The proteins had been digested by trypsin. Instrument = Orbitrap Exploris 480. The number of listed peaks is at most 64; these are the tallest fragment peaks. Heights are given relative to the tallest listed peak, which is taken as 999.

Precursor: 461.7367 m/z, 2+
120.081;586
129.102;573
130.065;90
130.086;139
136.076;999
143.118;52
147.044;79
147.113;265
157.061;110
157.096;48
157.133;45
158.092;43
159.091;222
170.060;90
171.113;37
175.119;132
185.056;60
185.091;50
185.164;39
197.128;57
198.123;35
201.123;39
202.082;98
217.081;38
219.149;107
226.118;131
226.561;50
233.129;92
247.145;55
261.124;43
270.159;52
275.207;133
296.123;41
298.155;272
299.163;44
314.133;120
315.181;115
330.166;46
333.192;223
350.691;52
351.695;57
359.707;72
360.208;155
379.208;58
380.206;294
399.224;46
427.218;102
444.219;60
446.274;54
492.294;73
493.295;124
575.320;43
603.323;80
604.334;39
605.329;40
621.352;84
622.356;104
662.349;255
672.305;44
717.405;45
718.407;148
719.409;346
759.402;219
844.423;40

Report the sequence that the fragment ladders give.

The neutral mass calculated from the precursor m/z 461.7367 and charge 2+ is 921.459 Da.

y fragments, read from the C-terminus, starting with one water and one proton (19.018):
y1 147.113: +128.095 = K
y2 333.192: +186.079 = W
y3 446.274: +113.082 = L/I
y4 575.320: +129.046 = E
y5 662.349: +87.029 = S
y6 759.402: +97.053 = P
The gap from the last y ion to the whole peptide (MH+) is 163.06, which corresponds to Y

The peptide comes out as YPSEIWK, calculated mass 921.460 Da. The masses do not tell L from I, so that choice is not read from the ladders.

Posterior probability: 99%
Fragment matches: {"147.113": "y1+", "333.192": "y2+", "446.274": "y3+", "575.320": "y4+", "662.349": "y5+", "759.402": "y6+", "380.206": "y6++", "261.124": "b2+", "129.102": "y1-H2O+", "130.086": "y1-NH3+", "315.181": "y2-H2O+", "233.129": "a2+", "296.123": "internal-PSE-H2O", "314.133": "internal-PSE", "330.166": "internal-SEI", "427.218": "internal-PSEI", "136.076": "immonium Y", "159.091": "immonium W"}